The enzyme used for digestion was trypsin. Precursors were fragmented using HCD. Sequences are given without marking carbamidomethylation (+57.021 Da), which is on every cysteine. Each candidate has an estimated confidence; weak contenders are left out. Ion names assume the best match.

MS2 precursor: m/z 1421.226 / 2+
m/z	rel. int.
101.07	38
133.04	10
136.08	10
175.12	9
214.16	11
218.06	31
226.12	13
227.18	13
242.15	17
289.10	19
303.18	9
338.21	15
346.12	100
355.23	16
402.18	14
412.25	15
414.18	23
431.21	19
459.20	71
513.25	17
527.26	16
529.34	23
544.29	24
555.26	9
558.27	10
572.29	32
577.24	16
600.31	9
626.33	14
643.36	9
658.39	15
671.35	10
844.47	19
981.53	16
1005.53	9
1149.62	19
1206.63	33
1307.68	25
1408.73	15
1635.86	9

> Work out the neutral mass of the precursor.
2840.437 Da, from (m/z − 1.00728) × 2.

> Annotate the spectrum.
| m/z | ion |
|---|---|
| 175.12 | y1 |
| 303.18 | y2 |
| 529.34 | y4 |
| 658.39 | y5 |
| 844.47 | y6 |
| 981.53 | y7 |
| 1149.62 | y9 |
| 1206.63 | y10 |
| 1307.68 | y11 |
| 1408.73 | y12 |
| 1635.86 | y14 |
| 218.06 | b2 |
| 346.12 | b3 |
| 459.20 | b4 |
| 572.29 | b5 |
| 671.35 | b6 |
| 555.26 | b5-NH3 |
| 431.21 | a4 |
| 544.29 | a5 |
| 643.36 | a6 |
| 214.16 | internal QL-CO |
| 226.12 | internal PGA |
| 227.18 | internal LL |
| 242.15 | internal QL |
| 289.10 | internal CQ |
| 355.23 | internal QLL |
| 402.18 | internal CQL |
| 600.31 | internal PGAFNL |
| 101.07 | imm(Q) |
| 133.04 | imm(C(cam)) |
| 136.08 | imm(Y) |

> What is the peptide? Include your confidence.
  GCQLLVYPGAFNLTTGPAHWELLQR - 99%

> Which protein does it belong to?
Omega-amidase NIT2 (NIT2, Q9NQR4), residues 169 to 193.

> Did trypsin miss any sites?
Count: 0.